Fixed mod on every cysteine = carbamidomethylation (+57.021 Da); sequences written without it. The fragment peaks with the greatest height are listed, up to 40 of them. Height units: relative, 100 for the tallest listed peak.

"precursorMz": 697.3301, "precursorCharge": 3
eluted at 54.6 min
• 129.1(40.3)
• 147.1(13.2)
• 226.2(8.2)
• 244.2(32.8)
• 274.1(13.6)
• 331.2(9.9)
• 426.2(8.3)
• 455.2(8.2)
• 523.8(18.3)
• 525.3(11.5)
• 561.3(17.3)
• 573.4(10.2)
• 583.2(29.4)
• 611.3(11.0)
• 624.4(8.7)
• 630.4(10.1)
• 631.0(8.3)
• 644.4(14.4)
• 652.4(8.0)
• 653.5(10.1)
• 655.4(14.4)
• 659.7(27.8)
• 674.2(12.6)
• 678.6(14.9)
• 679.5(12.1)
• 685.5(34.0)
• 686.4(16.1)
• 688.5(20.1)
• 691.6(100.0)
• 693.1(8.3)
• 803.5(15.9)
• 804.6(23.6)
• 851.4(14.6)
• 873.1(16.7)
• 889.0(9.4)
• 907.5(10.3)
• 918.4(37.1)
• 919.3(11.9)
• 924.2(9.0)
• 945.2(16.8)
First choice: GGSGSHNW[Trp->Kynurenin]GTVKDELTESPK 85%
PTMs: oxidation to kynurenine on W8; Error: -1.3 ppm; Intensity explained: 64%; Source protein: SERPINE1 mRNA-binding protein 1 (Serbp1, Q9CY58); Protein's organism: Mus musculus
Fragment annotation: 691.6 p-H2O^3; 129.1 y1-H2O; 918.4 y8; 244.2 y2; 804.6 y14^2; 523.8 y9^2; 561.3 y5; 945.2 y17^2 or b10; 873.1 y15^2; 803.5 y7; 678.6 y19^3; 644.4 b13^2; 147.1 y1; 674.2 y6; 919.3 y8 iso1; 907.5 y16-H2O^2; 573.4 y10^2; 630.4 y17^3; 331.2 y3; 924.2 b18^2; 455.2 a6; 226.2 y2-H2O; 652.4 y12^2

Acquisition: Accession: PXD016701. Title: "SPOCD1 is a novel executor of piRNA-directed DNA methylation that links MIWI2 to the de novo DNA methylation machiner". Sample origin: Mus musculus. The digesting enzyme was trypsin. Instrument: Orbitrap Fusion Lumos (fragmentation by HCD). Low-resolution MS/MS; allow 0.5 m/z on fragment masses.